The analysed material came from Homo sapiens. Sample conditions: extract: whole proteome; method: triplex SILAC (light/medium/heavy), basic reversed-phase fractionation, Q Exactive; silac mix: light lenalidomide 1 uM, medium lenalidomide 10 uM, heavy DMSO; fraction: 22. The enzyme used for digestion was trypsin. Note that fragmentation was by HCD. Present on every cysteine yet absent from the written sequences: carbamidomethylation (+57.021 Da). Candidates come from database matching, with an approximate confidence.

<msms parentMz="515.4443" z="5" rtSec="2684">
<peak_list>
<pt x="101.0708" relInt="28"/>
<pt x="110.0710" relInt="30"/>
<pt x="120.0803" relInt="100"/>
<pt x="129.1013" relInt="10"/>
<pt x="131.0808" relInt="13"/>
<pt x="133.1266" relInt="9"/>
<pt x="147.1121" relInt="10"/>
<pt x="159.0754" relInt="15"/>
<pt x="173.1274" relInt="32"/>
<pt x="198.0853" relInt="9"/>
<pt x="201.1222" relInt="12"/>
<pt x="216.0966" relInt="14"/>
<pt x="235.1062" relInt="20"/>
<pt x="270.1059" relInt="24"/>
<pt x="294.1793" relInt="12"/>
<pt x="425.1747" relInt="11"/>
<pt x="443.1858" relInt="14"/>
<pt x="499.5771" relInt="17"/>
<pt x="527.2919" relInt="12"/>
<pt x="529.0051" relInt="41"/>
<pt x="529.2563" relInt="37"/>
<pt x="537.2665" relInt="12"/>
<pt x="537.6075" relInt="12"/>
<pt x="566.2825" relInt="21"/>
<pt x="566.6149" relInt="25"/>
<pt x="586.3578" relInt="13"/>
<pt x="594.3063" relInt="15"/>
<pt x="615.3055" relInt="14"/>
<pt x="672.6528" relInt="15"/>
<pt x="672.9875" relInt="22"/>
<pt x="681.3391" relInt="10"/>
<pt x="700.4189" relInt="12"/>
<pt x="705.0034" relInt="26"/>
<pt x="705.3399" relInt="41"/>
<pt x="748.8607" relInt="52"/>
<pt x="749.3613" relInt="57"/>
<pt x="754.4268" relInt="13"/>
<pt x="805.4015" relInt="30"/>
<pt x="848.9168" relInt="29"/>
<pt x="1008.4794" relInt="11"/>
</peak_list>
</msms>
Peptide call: ASQSSPGDFSISVRHEDDVQHFK 0.90
PTMs: none
Monoisotopic mass: 2572.1942 Da
Mass error: -3.5 ppm
Organism: Homo sapiens
Observed mass: 2572.185 Da
Order not shown by the fragments: A1-S2, Q3-S5, G7-D8, V13-H21
Marked peaks:
y1	147.11
y2	294.18
y11++	705.34
y12++	748.86
y12+++	499.58
y13++	805.40
y13+++	537.27
y14++	848.92
y14+++	566.28
y15+++	615.31
y17++	1008.48
y17+++	672.65
y18+++	705.00
b2	159.08
y1-H2O	129.10
b3-NH3	270.11
b5-H2O	443.19
a2	131.08
internal SI-CO	173.13
internal SQ-H2O	198.09
internal SI	201.12
internal SQ	216.10
internal FS	235.11
Q immonium	101.07
H immonium	110.07
F immonium	120.08
y14+++ 13C	566.61
y17+++ 13C	672.99
y12++ 13C	749.36